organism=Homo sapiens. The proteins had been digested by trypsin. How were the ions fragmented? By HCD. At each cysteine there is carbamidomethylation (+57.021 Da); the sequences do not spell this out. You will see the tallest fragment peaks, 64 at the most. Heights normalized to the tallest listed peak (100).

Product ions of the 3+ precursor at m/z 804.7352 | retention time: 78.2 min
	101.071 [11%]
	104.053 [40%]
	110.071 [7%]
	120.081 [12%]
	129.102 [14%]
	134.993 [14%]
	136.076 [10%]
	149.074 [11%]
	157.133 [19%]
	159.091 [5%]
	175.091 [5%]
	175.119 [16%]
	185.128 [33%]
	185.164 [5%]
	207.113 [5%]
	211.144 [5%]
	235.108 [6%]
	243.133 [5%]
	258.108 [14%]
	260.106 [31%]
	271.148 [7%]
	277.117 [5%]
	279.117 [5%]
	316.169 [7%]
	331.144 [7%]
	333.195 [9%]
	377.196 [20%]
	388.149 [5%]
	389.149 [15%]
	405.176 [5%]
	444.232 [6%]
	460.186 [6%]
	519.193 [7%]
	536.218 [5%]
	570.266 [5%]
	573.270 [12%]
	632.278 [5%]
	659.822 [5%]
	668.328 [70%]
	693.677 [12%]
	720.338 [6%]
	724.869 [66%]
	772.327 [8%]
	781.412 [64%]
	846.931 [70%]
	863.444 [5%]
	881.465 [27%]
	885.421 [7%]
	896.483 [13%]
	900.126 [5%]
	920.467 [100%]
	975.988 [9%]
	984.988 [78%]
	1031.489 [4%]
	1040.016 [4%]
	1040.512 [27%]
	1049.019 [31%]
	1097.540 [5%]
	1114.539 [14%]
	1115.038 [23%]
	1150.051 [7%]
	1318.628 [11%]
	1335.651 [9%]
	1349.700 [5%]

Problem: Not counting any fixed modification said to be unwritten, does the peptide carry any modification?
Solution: Modifications to report: none.

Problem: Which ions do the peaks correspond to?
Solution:
  920.47 y16++
  984.99 y17++
  846.93 y15++
  668.33 y12++
  724.87 y13++
  781.41 y14++
  104.05 imm(M)
  185.13 b2
  260.11 internal MQ
  1049.02 y18++
  1040.51 y18-NH3++
  1115.04 y19++ 13C
  377.20 y3
  157.13 a2
  175.12 y1
  389.15 internal MQE
  1114.54 y19++
  258.11 internal QE
  120.08 imm(F)
  573.27 b5
  101.07 imm(Q)
  1318.63 y12-NH3
  1335.65 y12
  975.99 y17-H2O++
  1150.05 y20++
  316.17 b3
  331.14 internal AMQ
  460.19 internal AMQE
  235.11 internal SF
  444.23 b4
  720.34 b6
  536.22 internal MQEF
  405.18 internal QEF
  279.12 internal FM
  570.27 y10++
  207.11 internal SF-CO
  277.12 internal EF
  211.14 internal LP
  1040.02 y18-H2O++

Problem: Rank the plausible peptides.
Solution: LAMQEFMILPVGAESFRDAMR, secure, 99%